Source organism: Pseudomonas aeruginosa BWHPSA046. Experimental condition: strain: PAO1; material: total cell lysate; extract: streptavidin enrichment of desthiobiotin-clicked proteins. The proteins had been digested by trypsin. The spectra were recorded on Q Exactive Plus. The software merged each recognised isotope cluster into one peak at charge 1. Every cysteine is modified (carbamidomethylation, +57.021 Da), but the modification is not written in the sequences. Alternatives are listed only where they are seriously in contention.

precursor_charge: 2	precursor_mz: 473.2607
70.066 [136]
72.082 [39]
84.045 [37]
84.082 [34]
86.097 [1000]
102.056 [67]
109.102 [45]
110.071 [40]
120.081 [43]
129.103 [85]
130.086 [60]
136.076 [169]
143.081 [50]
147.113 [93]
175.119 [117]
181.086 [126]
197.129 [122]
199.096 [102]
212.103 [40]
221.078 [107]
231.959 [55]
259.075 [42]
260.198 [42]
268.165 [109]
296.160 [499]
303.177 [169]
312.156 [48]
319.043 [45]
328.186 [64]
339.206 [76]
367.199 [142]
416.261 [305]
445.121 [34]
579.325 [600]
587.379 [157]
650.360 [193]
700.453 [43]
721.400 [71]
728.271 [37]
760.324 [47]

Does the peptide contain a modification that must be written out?
Yes, list cyclisation to pyroglutamate on the N-terminus.

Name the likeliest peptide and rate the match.
(-17.03)-QLAAYIQR (near certain, 99%)

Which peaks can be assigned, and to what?
175.119 (y1) | 303.177 (y2) | 416.261 (y3) | 579.325 (y4) | 650.360 (y5) | 721.400 (y6) | 296.160 (b3) | 367.199 (b4) | 84.045 (a1) | 197.129 (a2) | 268.165 (a3) | 143.081 (int(AA)) | 86.097 (imm(L/I)) | 136.076 (imm(Y))

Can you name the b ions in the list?
b3 and b4.

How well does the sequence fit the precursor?
The calculated m/z comes out at 473.2613, for an error of -1.2 ppm.

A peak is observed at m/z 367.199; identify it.
At m/z 367.199 the ion is b4, which denotes the first 4 residues (QLAA), charge 1+.

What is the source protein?
Threonine--tRNA ligase (thrS, Q9I099), residues 227 to 234.